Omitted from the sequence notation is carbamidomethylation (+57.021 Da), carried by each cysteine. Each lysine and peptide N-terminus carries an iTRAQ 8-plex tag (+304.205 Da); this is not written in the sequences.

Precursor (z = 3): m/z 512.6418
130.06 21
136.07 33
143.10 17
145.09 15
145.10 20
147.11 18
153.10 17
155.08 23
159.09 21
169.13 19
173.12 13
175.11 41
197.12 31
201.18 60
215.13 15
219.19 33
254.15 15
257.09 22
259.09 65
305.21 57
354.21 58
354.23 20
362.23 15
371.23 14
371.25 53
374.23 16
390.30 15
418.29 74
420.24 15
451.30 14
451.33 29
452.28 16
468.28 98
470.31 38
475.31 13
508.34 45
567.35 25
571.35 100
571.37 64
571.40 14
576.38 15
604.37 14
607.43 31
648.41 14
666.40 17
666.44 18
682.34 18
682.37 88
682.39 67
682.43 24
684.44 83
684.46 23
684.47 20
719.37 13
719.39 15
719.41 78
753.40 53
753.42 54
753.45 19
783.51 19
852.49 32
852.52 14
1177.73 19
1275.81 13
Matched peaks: y3 +PVR at 371.25; y4 +V at 470.31; y5 +T at 571.35; y6 +L at 684.44; y7 +V at 783.51; b1 +Y at 468.28; b2 +V at 567.35; b3 +D at 682.37; b4 +A at 753.40; b5 +V at 852.49; y3-NH3 at 354.21; y6-H2O at 666.44
Possible identities: {"YVDAVLTVPVR": "99%"}
Mods: only the fixed ones
Chemical formula: C64[13C]7H118N17[15N]O19
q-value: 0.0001

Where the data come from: The sample under study is from Arachis hypogaea. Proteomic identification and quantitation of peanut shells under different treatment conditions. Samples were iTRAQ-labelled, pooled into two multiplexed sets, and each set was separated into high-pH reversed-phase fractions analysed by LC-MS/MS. The sample: run type: fraction series; material: shell; extract: high-pH reversed-phase peptide fraction; itraq channels: mixed treatment conditions. Protein cleavage by trypsin. Spectra were acquired on TripleTOF 5600.